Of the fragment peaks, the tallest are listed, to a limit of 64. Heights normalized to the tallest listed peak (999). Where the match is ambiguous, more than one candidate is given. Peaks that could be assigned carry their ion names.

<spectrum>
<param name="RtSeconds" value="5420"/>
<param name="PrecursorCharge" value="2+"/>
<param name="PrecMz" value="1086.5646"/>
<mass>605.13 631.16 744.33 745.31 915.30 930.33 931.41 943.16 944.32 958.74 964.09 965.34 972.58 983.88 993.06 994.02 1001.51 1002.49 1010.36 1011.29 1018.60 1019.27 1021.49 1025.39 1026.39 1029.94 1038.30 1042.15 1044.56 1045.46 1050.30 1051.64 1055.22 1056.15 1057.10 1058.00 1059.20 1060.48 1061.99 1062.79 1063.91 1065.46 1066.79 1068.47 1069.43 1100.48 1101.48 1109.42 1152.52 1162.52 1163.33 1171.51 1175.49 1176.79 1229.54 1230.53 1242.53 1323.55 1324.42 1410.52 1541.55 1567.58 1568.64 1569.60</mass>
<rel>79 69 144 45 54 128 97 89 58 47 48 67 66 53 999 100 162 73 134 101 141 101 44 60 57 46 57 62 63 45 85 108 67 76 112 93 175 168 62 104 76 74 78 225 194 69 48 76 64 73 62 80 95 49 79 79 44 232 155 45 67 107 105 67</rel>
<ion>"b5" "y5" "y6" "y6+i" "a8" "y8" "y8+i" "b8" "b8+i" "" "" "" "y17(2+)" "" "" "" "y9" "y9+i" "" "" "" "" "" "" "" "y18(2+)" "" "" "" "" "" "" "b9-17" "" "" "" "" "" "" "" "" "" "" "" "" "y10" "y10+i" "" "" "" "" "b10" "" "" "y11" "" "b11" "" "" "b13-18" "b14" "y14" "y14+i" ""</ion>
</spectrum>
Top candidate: LDFNDPQLEVASVLNQLEK
P(correct): 99%
Formula: C96H154N24O33
Theoretical neutral mass: 2171.1110 Da
Intensity explained: 28%
Bonds covered: 9 of 18
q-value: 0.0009
Precursor neutral mass: 2171.115 Da
Order not fixed by the main ion series: F3-D5, P6-L8, S12-V13, N15-K19

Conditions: Protease: trypsin. MS/MS fragmentation: CID. MS2 resolution: low (0.5 m/z tolerance).